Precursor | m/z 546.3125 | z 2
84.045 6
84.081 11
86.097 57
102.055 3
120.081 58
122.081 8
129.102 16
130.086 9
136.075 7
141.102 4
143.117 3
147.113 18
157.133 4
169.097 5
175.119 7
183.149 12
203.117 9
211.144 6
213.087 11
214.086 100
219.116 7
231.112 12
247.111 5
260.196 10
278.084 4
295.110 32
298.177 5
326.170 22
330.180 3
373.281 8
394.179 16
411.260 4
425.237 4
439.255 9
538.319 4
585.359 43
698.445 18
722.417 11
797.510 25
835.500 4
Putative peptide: FM(ox)VLPDILK
Estimated confidence: near certain, 99%
Modifications: oxidation on M2
Chemical formula: C52H86N10O13S
Calculated mass: 1090.6097 Da
Error: +0.7 ppm
Share of listed intensity explained: 69%
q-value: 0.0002
From protein: Small nuclear ribonucleoprotein Sm D3 (PANT1444_LOCUS21722, A0A7S0I635)
Neutral mass: 1090.610 Da
Stretches of unproven order: F1-M2, P5-D6
Ion assignments:
ion	m/z
imm. K-NH3	84.081
imm. L/I	86.097
imm. F	120.081
y1-H2O	129.102
y1-NH3	130.086
y1	147.113
int LP-CO	183.149
int LP	211.144
int PD	213.087
int M(ox)V-CO	219.116
b2-CH4SO	231.112
int M(ox)V	247.111
y2	260.196
b2	295.110
int LPD	326.170
b3-CH4SO	330.180
y3	373.281
b3	394.179
int VLPD	425.237
int LPDI	439.255
y5	585.359
y6	698.445
y7	797.510

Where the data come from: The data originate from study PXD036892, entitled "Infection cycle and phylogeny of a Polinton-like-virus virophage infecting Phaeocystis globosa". Conditions of this sample: method: Q Exactive HF. Cleaved with trypsin. Fragmentation | HCD.